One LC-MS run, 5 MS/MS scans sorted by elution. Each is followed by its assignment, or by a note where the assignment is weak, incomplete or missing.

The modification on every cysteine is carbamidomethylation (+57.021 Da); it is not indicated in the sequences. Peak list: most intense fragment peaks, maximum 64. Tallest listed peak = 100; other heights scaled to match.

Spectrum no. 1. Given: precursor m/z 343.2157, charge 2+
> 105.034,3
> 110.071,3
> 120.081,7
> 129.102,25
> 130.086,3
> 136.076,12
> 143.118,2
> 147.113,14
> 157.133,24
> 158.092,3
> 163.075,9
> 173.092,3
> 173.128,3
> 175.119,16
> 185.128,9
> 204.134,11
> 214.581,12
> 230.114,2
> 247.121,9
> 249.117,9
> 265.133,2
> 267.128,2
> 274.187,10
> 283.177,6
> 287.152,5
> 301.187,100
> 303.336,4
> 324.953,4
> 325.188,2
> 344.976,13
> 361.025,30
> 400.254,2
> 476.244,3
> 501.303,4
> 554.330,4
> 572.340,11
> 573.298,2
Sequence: LATVPGK
How sure: almost certain, 98%
Monoisotopic mass: 684.4170 Da | Intensity explained: 56% | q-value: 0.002 | Protein: Laminin subunit alpha-1 (LanA, A0A2B4SHC7)
Ion assignments: 301.19 = y(3) | 129.10 = y(1)-H2O | 157.13 = a(2) | 147.11 = y(1) | 204.13 = y(2) | 572.34 = y(6) | 185.13 = b(2) | 283.18 = y(3)-H2O | 501.30 = y(5) | 554.33 = y(6)-H2O | 130.09 = y(1)-NH3 | 173.09 = internal-AT | 400.25 = y(4)

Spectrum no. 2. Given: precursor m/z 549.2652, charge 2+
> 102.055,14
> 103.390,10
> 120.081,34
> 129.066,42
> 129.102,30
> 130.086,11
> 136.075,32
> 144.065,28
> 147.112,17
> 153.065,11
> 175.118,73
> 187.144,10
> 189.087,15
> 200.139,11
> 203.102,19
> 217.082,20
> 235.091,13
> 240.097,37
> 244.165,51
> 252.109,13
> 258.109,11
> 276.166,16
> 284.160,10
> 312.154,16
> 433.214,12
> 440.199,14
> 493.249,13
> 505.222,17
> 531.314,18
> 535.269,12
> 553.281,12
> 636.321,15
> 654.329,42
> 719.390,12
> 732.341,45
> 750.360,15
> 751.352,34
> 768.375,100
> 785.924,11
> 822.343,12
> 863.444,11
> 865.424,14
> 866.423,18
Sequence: none found

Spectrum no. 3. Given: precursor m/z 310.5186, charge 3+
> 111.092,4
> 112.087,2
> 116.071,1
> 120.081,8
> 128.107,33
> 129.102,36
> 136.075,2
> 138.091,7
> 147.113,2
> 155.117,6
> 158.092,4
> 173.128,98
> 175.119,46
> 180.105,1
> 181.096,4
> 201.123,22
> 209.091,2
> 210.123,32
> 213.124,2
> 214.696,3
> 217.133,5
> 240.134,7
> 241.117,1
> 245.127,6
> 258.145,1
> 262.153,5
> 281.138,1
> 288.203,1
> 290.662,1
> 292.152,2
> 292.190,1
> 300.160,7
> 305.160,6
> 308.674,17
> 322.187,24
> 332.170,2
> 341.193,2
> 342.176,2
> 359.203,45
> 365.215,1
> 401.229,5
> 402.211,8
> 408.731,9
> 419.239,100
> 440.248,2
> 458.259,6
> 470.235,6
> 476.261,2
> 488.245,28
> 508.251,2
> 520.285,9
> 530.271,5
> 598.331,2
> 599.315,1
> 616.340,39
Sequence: ISIKEPSR
How sure: almost certain, 99%
Monoisotopic mass: 928.5342 Da | Intensity explained: 53% | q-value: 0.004 | Protein: Vitellogenin (AWC38_SpisGene2954, A0A2B4SSW5)
Ion assignments: 173.13 = a(2) | 175.12 = y(1) | 359.20 = y(3) | 616.34 = y(5) | 488.25 = y(4) | 201.12 = b(2) | 308.67 = y(5) 2+ | 408.73 = y(7) 2+ | 300.16 = y(5)-NH3 2+ | 240.13 = internal-KE-H2O | 470.24 = y(4)-H2O | 245.13 = y(2)-NH3 | 458.26 = internal-SIKE | 262.15 = y(2) | 158.09 = y(1)-NH3 | 342.18 = y(3)-NH3 | 341.19 = y(3)-H2O | 112.09 = imm(R-NH3) | 598.33 = y(5)-H2O | 365.22 = y(6) 2+ | 599.32 = y(5)-NH3 | 180.11 = y(3) 2+ | 258.15 = internal-KE

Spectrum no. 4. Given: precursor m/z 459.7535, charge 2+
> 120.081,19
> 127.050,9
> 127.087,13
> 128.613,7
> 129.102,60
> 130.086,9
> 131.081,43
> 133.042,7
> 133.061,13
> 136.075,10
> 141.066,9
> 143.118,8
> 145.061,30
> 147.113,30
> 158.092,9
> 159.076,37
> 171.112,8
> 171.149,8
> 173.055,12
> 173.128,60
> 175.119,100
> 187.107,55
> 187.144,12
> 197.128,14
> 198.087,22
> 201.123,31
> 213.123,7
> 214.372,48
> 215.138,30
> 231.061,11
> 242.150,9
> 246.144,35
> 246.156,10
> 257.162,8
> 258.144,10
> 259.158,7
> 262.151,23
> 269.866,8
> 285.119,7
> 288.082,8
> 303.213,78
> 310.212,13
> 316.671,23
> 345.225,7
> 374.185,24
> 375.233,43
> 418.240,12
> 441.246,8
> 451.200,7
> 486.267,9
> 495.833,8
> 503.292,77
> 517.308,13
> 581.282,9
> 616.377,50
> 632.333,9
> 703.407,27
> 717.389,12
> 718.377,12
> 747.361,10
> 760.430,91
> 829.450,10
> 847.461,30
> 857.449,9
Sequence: ASGSLQISR
How sure: almost certain, 99%
Monoisotopic mass: 917.4930 Da | Intensity explained: 51% | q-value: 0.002 | Protein: Protein sidekick-1 (SDK1, A0A2B4RTV5)
Ion assignments: 175.12 = y(1) | 760.43 = y(7) | 503.29 = y(4) | 173.13 = internal-SL-CO | 616.38 = y(5) | 375.23 = y(3) | 131.08 = a(2) | 159.08 = b(2) | 201.12 = internal-SL | 847.46 = y(8) | 145.06 = internal-SG | 703.41 = y(6) | 262.15 = y(2) | 198.09 = b(3)-H2O | 829.45 = y(8)-H2O | 258.14 = internal-GSL | 242.15 = internal-LQ | 486.27 = y(4)-NH3 | 127.05 = internal-SG-H2O | 158.09 = y(1)-NH3 | 141.07 = b(2)-H2O | 285.12 = b(4)-H2O

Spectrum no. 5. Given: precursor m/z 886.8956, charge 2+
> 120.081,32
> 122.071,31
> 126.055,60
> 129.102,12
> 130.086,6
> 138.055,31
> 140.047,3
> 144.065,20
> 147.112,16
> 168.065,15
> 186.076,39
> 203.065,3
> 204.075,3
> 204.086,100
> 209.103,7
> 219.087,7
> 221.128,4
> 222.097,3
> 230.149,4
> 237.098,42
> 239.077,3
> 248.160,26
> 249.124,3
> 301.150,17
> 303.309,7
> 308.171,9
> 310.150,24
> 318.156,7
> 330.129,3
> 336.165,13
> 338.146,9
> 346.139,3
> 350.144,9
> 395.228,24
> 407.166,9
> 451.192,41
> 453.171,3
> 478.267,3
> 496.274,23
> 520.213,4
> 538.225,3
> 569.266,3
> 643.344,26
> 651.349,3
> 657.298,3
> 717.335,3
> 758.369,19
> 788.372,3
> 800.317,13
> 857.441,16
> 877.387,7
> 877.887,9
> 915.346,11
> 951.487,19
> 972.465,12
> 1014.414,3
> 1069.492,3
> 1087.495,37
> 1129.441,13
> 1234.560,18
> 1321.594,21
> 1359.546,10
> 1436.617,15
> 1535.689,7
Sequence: none found

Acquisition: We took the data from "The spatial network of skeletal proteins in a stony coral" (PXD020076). Biological source: Stylophora pistillata. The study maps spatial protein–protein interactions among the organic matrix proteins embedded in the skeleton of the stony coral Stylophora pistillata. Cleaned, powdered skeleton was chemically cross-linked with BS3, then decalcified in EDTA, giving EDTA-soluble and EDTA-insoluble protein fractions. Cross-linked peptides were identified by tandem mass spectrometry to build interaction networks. The sample: material: skeleton (cleaned skeletal powder); treatment: BS3 cross-linking; extract: EDTA-soluble skeletal organic matrix. Protease for the digest: trypsin. Data acquired on Q Exactive HF.